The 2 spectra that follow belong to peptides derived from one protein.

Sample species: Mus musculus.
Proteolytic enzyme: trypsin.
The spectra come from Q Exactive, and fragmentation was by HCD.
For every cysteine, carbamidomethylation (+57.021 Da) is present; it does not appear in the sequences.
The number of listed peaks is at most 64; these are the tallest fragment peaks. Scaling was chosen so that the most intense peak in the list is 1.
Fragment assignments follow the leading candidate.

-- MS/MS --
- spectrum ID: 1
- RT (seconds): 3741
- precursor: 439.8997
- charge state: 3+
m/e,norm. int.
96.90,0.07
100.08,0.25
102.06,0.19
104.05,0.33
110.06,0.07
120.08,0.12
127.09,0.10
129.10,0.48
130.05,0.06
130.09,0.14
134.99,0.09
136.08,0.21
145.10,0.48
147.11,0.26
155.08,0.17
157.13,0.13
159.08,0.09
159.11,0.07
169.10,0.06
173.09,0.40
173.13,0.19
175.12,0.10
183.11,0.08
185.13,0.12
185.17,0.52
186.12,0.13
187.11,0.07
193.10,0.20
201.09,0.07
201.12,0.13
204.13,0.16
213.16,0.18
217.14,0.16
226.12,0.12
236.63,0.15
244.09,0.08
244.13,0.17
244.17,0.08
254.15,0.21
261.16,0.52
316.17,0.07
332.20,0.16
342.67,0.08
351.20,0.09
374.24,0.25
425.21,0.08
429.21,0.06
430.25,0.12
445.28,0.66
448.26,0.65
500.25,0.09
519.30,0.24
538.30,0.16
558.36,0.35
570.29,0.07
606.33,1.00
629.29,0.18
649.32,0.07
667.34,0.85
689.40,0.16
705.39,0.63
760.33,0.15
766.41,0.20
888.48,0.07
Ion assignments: [(147.11, "y1"), (261.16, "y2"), (374.24, "y3"), (445.28, "y4"), (558.36, "y5"), (689.40, "y6"), (186.12, "b2"), (429.21, "b4"), (500.25, "b5"), (629.29, "b6"), (760.33, "b7"), (129.10, "y1-H2O"), (130.09, "y1-NH3"), (244.13, "y2-NH3"), (169.10, "b2-NH3"), (316.17, "int(MLA)"), (102.06, "E immonium"), (104.05, "M immonium")]
Best match: GKNEAEMLAINK
Conf.: very high, 99%

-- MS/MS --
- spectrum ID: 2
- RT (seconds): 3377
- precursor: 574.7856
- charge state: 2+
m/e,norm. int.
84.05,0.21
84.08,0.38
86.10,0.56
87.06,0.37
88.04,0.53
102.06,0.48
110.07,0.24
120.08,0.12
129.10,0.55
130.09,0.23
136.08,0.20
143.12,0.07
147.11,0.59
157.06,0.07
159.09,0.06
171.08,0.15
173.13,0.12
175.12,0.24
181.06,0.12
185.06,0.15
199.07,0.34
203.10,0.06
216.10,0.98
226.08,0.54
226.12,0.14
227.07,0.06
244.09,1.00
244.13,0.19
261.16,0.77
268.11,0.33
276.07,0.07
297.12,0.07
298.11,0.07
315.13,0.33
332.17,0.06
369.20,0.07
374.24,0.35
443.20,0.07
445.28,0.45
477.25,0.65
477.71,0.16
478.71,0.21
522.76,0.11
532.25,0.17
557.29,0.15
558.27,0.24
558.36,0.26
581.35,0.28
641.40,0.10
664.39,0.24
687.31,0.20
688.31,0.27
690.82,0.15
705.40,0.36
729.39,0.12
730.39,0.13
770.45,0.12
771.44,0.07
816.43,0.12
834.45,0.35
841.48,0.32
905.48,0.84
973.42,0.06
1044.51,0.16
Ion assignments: [(147.11, "y1"), (261.16, "y2"), (374.24, "y3"), (445.28, "y4"), (558.36, "y5"), (705.40, "y6"), (834.45, "y7"), (905.48, "y8"), (244.09, "b2"), (315.13, "b3"), (129.10, "y1-H2O"), (130.09, "y1-NH3"), (244.13, "y2-NH3"), (641.40, "y6-CH4SO"), (770.45, "y7-CH4SO"), (816.43, "y7-H2O"), (841.48, "y8-CH4SO"), (226.08, "b2-H2O"), (227.07, "b2-NH3"), (297.12, "b3-H2O"), (298.11, "b3-NH3"), (87.06, "a1"), (216.10, "a2"), (332.17, "int(M[Oxidation]LA)"), (84.05, "E-H2O immonium"), (84.08, "K-NH3 immonium"), (86.10, "L/I immonium"), (102.06, "E immonium")]
Best match: NEAEM[Oxidation]LAINK
Conf.: very high, 99%

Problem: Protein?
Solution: Pyrethroid hydrolase Ces2e (Ces2e, Q8BK48).

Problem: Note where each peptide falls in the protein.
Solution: GKNEAEMLAINK (294-305), NEAEMLAINK (296-305).

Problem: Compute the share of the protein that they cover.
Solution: The peptides include 12 of the 559 residues of the protein (2%).